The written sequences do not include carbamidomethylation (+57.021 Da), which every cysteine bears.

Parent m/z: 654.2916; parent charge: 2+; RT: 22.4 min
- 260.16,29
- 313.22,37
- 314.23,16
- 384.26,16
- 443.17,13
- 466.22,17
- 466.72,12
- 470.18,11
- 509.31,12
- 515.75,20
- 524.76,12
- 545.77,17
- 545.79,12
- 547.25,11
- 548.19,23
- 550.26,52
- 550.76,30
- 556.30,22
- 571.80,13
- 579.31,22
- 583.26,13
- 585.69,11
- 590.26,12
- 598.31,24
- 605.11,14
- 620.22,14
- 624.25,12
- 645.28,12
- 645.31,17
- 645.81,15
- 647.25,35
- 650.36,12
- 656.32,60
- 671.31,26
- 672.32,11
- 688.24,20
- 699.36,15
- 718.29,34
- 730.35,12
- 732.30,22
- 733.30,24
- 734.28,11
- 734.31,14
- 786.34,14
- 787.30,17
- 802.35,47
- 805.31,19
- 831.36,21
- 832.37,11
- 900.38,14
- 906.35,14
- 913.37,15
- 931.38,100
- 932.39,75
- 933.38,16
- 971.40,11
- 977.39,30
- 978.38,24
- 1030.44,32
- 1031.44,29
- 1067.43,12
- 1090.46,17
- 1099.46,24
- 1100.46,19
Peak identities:
- 313.22: b3 +AQL
- 384.26: b4 +A
- 556.30: b6 +GD
- 671.31: b7 +D
- 802.35: b8 +M
- 931.38: b9 +E
- 1030.44: b10 +V
- 260.16: y3-H2O
- 906.35: y9-H2O
- 1090.46: y11-H2O
- 913.37: b9-H2O
- 1099.46: b11-H2O
- 645.31: p-H2O++
- 672.32: b7 13C
- 932.39: b9 13C
Shortlist:
- AQLAGDDMEVSAT - near certain
Chemical formula: C52H86N14O23S; Protein: Calpain small subunit 1 (CAPNS1, P04632); Residues: 106-118; Organism: Homo sapiens; Observed mass: 1306.569 Da; Peptide ends: one end was not made by the enzyme; Order not shown by the fragments: A1-L3, G5-D6, S11-T13

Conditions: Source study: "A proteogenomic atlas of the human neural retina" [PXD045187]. Material from Homo sapiens was analysed. Sample details: material: neural retina; clinical group: healthy (no visual impairment). Digestion of the proteins employed chymotrypsin. Measured on timsTOF Pro 2. Fragment masses are of low resolution, good to about 0.5 m/z.